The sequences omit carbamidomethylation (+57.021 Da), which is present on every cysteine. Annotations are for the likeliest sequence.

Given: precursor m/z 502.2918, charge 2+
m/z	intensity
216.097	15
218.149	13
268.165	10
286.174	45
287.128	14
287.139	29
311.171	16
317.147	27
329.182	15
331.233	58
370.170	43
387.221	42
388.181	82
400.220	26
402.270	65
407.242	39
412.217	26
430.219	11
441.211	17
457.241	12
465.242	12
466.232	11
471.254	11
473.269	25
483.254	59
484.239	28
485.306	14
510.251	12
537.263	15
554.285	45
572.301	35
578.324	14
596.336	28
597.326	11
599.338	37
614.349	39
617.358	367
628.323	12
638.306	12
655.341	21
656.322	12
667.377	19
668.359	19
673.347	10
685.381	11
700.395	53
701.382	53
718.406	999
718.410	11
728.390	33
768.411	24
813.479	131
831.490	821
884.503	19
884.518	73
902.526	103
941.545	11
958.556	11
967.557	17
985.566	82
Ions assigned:
m/z 218.149: y2 +AK
m/z 331.233: y3 +I
m/z 402.270: y4 +A
m/z 617.358: y6 +NT
m/z 718.410: y7 +T
m/z 831.490: y8 +L
m/z 902.526: y9 +A
m/z 286.174: b3 +TAL
m/z 387.221: b4 +T
m/z 673.347: b7 +NTA
m/z 485.306: y5-H2O
m/z 700.395: y7-H2O
m/z 701.382: y7-NH3
m/z 813.479: y8-H2O
m/z 407.242: y8-H2O 2+
m/z 884.518: y9-H2O
m/z 268.165: b3-H2O
m/z 483.254: b5-H2O
m/z 484.239: b5-NH3
m/z 655.341: b7-H2O
m/z 656.322: b7-NH3
m/z 216.097: internal-TN
m/z 311.171: internal-LTN-H2O
m/z 329.182: internal-LTN
m/z 388.181: internal-TNTA
m/z 400.220: internal-ALTN
Sequence: TALTNTAIAK - secure
Mass error: -1.9 ppm
Backbone bonds with an ion: 7 of 9
From protein: GatB/YqeY domain protein (Amuc_0067, B2ULC3)

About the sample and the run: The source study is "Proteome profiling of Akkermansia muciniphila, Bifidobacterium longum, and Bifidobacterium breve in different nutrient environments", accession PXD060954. The sample was sourced from Akkermansia muciniphila ATCC BAA-835. Experimental condition: strain: ATCC BAA-835; treatment: monoculture; medium: BHI base medium; material: cell pellet; time: 24 h. The protease here was trypsin. Data were collected on timsTOF Pro.